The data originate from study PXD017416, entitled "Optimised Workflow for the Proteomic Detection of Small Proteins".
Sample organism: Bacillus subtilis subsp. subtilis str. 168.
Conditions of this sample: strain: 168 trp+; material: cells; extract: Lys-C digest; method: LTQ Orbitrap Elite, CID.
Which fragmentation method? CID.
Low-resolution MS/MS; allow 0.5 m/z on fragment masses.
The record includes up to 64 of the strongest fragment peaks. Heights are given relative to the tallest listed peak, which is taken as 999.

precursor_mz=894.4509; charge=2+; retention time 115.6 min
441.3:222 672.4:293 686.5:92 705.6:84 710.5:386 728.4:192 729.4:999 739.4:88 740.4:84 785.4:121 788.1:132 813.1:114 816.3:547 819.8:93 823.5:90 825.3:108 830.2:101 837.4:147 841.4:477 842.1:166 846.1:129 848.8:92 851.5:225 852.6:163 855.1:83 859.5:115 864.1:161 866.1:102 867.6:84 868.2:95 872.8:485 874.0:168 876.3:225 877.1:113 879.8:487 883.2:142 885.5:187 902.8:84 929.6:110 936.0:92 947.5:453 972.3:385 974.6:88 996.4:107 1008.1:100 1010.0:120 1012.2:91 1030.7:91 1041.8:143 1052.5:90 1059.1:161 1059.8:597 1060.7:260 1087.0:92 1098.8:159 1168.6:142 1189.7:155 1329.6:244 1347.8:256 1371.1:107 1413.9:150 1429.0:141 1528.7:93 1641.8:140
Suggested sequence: [+43.0058]-GIQVGTEIMSGPEADIK (confidence 85%)
Mods: carbamylation on the N-terminus
Calculated mass: 1786.8771 Da
Matched intensity: 49%
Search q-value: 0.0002
Marked peaks: 441.3 -> b4 | 672.4 -> y6 | 710.5 -> b7-H2O | 728.4 -> b7 | 729.4 -> y7 | 788.1 -> y15++ | 816.3 -> y8 | 823.5 -> b8-H2O | 841.4 -> b8 | 885.5 -> prec-H2O++ | 947.5 -> y9 | 972.3 -> b9 | 1059.8 -> b10 | 1189.7 -> y11 | 1329.6 -> y13-H2O | 1347.8 -> y13 | 1413.9 -> b14 | 1528.7 -> b15 | 1641.8 -> b16